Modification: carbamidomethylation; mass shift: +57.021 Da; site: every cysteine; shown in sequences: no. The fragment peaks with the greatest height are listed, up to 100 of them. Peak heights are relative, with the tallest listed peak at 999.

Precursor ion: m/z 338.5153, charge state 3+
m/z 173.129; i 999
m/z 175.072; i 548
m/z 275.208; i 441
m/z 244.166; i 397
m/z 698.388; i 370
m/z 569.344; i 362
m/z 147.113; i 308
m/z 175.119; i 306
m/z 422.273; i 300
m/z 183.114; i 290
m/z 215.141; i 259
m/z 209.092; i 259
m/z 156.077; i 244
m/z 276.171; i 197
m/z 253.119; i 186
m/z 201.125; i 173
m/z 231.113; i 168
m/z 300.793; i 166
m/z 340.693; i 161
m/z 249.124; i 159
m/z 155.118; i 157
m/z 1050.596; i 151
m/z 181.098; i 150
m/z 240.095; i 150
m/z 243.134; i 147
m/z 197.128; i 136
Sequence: DSIEFFKK [0.99]
Modifications: none | Calculated monoisotopic mass: 1012.5229 Da | Bond coverage: 5 of 7 | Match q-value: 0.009 | Residues whose order the peaks leave open: D1-I3
Fragment assignments:
y1: 147.11
a2: 175.07
y2: 275.21
y5-H2O 2+: 340.69
y3: 422.27
y4: 569.34
y5: 698.39

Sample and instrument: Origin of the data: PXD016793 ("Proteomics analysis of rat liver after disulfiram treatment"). Taxon: Rattus norvegicus. Conditions of this sample: strain: Sprague-Dawley; material: liver; treatment: none (standard diet alone); dose: 0 mg/kg body weight; medium: standard diet; time: 12 weeks. The sample was digested using trypsin. The instrument was Q Exactive, and the fragmentation method was HCD.